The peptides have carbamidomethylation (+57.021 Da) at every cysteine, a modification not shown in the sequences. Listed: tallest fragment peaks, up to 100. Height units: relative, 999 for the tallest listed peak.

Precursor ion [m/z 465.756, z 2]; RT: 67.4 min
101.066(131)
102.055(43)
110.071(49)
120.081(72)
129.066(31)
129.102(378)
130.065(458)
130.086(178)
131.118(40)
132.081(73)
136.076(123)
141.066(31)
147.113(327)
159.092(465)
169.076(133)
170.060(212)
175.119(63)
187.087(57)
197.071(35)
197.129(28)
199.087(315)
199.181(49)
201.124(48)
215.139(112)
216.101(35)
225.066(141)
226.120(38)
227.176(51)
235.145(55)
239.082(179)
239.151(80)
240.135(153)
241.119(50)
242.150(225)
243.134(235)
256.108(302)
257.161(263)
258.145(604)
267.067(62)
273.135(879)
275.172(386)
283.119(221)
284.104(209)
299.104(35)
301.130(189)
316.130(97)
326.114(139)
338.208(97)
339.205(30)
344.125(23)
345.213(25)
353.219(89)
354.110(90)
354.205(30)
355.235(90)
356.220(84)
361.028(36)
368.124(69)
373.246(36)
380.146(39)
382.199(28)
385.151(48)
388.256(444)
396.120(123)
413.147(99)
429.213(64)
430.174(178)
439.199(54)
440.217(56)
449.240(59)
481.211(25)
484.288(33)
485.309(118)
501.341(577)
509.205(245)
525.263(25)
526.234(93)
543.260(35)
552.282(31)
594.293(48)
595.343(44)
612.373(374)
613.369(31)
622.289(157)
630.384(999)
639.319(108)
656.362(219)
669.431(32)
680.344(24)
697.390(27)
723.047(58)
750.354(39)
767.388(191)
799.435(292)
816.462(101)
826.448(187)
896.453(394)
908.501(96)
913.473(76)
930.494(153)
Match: NWELLQK - 0.50; NWELIQK - 0.50
Marked peaks for the first candidate:
| m/z | ion |
|---|---|
| 102.055 | imm(E) |
| 129.102 | y1-18 |
| 130.086 | y1-17 |
| 147.113 | y1 |
| 159.092 | imm(W) |
| 199.181 | LL-28 internal |
| 215.139 | EL-28 internal |
| 227.176 | LL internal |
| 242.150 | LQ internal |
| 243.134 | EL internal |
| 257.161 | y2-18 |
| 258.145 | y2-17 |
| 273.135 | a2 |
| 275.172 | y2 |
| 283.119 | b2-18 |
| 284.104 | b2-17 |
| 301.130 | b2 |
| 316.130 | WE internal |
| 338.208 | ELL-18 internal |
| 355.235 | LLQ internal |
| 356.220 | ELL internal |
| 388.256 | y3 |
| 413.147 | b3-17 |
| 429.213 | WEL internal |
| 430.174 | b3 |
| 501.341 | y4 |
| 526.234 | b4-17 |
| 543.260 | b4 |
| 612.373 | y5-18 |
| 630.384 | y5 |
| 639.319 | b5-17 |
| 799.435 | y6-17 |
| 816.462 | y6 |

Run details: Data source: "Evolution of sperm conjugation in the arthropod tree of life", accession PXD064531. The sample: organism: Cuerna striata; material: spermatostyles (pooled from several males); extract: SDS-PAGE gel slice, in-gel tryptic digest; fraction: gel slice 4. The proteins were cleaved with trypsin. The instrument in this experiment was Orbitrap Fusion Lumos.